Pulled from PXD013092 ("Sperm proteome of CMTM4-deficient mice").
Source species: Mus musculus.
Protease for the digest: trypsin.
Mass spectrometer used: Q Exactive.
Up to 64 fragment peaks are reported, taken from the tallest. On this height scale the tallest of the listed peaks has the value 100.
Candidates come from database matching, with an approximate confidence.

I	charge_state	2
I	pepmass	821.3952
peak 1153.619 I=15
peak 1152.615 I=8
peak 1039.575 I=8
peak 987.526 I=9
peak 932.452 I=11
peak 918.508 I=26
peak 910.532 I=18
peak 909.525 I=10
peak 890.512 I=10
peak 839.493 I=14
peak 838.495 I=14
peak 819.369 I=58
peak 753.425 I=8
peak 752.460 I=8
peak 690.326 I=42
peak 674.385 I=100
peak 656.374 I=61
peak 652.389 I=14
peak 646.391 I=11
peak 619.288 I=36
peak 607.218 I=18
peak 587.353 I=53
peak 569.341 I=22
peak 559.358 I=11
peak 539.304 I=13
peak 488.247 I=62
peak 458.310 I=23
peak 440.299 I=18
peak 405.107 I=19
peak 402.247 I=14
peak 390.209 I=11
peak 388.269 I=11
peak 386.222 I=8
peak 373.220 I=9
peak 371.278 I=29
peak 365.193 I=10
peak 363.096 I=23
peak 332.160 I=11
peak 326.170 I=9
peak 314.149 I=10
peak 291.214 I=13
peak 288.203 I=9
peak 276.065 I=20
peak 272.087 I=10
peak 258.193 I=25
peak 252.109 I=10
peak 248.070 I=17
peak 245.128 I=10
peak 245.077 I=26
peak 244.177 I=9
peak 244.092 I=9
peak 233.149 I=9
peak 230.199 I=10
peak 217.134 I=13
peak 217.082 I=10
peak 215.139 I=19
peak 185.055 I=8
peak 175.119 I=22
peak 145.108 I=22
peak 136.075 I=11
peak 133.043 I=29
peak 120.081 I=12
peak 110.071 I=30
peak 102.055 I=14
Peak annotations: y2 at 233.149 | b1 at 258.193 | b2 at 371.278 | b3 at 458.310 | b4 at 587.353 | b5 at 674.385 | b7 at 918.508 | y1-H2O at 102.055 | y2-H2O at 215.139 | b3-H2O at 440.299 | b4-H2O at 569.341 | b5-H2O at 656.374 | b6-H2O at 753.425 | b8-H2O at 987.526 | a1 at 230.199 | a4 at 559.358 | a5 at 646.391 | a7 at 890.512 | internal-SPF-H2O at 314.149 | internal-SPF at 332.160 | internal-SC(cam)D at 363.096 | internal-C(cam)DE at 405.107 | internal-PFSC(cam)D at 607.218 | imm(F) at 120.081 | imm(C(cam)) at 133.043 | cleaved tag at 145.108
Top candidate: (itraq4)-LLSESPFSC(cam)DELT (99%)
Modified residues: an iTRAQ 4-plex tag on the N-terminus and carbamidomethylation on C9
Formula: C68[13C]3H112N15[15N]O26S
Calculated monoisotopic mass: 1640.7725 Da
Error: +2.0 ppm
Intensity explained: 49%
Protein's organism: Mus musculus
Neutral mass: 1640.776 Da
Termini: one end was not made by the enzyme
Stretches of unproven order: P6-F7, S8-E11, L12-T13